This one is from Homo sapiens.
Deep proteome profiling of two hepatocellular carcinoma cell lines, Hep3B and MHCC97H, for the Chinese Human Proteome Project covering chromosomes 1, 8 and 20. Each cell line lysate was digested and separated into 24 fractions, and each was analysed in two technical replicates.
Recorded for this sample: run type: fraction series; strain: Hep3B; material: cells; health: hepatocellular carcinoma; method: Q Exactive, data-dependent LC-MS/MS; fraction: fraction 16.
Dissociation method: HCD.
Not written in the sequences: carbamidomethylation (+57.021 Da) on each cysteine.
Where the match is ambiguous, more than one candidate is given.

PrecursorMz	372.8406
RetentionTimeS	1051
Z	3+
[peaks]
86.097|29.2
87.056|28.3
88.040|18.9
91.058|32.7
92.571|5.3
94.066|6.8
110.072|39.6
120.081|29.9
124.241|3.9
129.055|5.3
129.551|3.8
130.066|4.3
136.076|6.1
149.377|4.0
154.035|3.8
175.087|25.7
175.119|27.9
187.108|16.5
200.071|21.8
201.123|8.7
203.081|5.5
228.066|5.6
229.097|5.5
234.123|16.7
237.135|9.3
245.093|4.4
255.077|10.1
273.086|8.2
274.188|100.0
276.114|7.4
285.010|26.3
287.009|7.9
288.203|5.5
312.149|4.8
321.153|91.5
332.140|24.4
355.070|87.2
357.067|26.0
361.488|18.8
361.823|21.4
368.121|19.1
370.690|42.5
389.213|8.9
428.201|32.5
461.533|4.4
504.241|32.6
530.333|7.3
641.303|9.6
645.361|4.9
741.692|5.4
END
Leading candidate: NFDVHDDVR, 0.99
Monoisotopic mass: 1115.4996 Da
Mass error: +0.3 ppm
Intensity explained: 53%
Protein match: Protein FAM50A (FAM50A, Q14320)
Protein positions: 281-289
Residues the ladder does not order: N1-F2
Interpreted peaks:
y2: 274.188
y5(2+): 321.153
y6(2+): 370.690
imm(H): 110.072
y4: 504.241
y7(2+): 428.201
imm(F): 120.081
a1: 87.056
y1: 175.119
internal HDD: 368.121
imm(D): 88.040
a2: 234.123
y5: 641.303
internal VH: 237.135
y3: 389.213
y5-H2O(2+): 312.149
b2-NH3: 245.093